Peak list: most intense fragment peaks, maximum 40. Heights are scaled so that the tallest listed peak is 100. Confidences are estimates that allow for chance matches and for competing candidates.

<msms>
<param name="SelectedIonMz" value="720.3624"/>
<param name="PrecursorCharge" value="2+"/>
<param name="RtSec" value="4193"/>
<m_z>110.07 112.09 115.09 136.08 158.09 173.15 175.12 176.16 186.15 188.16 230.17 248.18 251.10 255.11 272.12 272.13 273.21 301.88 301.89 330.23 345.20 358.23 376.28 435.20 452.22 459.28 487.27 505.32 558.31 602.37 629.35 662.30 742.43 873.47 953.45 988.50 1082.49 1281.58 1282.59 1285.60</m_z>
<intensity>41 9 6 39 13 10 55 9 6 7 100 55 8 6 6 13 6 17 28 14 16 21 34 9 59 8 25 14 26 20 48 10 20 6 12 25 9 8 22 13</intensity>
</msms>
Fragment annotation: 175.12 -> y1 | 452.22 -> y3 | 953.45 -> y8 | 1082.49 -> y9 | 358.23 -> b1 | 487.27 -> b2 | 558.31 -> b3 | 629.35 -> b4 | 742.43 -> b5 | 873.47 -> b6 | 988.50 -> b7 | 158.09 -> y1-17 | 272.13 -> y2-17 | 435.20 -> y3-17 | 330.23 -> a1 | 459.28 -> a2 | 272.12 -> EAA internal | 112.09 -> R-17 immonium | 136.08 -> Y immonium | 230.17 -> tag ion
Sequence: [+229.1629]-QEAAIMDYNR (confident)
Modifications: a TMT 6/10/11-plex tag on the N-terminus | Intensity explained: 60% | Bonds covered: 8 of 9 | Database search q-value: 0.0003 | Order not shown by the fragments: Y8-N9

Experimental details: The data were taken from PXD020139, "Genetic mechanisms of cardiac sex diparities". The sample material stems from Mus musculus. The sample: material: heart; mixed conditions: sexes and strains or genotypes in one TMT set; fraction: 3. Digestion protease: trypsin. The fragmentation method was HCD, and the measurements were made on Q Exactive HF.